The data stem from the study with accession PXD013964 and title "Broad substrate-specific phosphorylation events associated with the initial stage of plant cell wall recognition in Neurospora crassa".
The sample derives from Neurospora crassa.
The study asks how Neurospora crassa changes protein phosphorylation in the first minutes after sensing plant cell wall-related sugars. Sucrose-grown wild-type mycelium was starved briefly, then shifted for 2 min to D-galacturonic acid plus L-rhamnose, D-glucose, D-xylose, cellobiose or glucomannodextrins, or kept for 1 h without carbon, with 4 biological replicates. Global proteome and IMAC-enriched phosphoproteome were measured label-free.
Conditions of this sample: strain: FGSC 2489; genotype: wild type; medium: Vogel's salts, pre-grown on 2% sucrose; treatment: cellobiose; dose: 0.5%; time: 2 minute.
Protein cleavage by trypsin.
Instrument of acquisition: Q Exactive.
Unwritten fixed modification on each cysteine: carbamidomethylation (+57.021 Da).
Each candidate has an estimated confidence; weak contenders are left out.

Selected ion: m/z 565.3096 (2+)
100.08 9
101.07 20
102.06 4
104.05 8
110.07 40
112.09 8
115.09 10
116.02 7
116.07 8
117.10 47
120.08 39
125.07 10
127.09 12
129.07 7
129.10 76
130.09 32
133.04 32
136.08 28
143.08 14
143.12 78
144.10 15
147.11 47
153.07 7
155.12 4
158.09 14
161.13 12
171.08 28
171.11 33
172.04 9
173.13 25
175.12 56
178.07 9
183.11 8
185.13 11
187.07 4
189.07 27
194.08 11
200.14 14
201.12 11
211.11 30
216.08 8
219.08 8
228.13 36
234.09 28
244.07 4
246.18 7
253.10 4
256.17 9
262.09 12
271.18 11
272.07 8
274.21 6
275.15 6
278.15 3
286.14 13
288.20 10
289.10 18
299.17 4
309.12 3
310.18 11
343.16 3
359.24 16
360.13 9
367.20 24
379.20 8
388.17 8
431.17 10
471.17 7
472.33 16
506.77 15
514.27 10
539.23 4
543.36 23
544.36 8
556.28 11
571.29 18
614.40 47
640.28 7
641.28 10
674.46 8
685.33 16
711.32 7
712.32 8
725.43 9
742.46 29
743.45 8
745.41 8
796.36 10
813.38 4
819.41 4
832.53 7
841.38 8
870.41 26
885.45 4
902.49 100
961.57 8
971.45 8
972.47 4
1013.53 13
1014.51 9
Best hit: VQCQAALALR
ID confidence: 0.99
Competing matches: none found
Modifications: only the fixed ones
Elemental formula: C47H84N16O14S
Monoisotopic mass: 1128.6074 Da
Explained intensity: 33%
Organism: Neurospora crassa
Observed mass: 1128.605 Da
Order taken from the database: V1-Q2
Peak assignments:
902.49	y8
175.12	y1
614.40	y6
228.13	b2
133.04	C(cam) immonium
211.11	b2-NH3
742.46	y7
543.36	y5
101.07	Q immonium
359.24	y3
472.33	y4
200.14	a2
158.09	y1-NH3
1013.53	y9-NH3
271.18	y2-NH3
288.20	y2
431.17	int(CQAA)
641.28	b6-NH3
256.17	int(AAL)
725.43	y7-NH3
360.13	int(CQA)
112.09	R-NH3 immonium
388.17	b3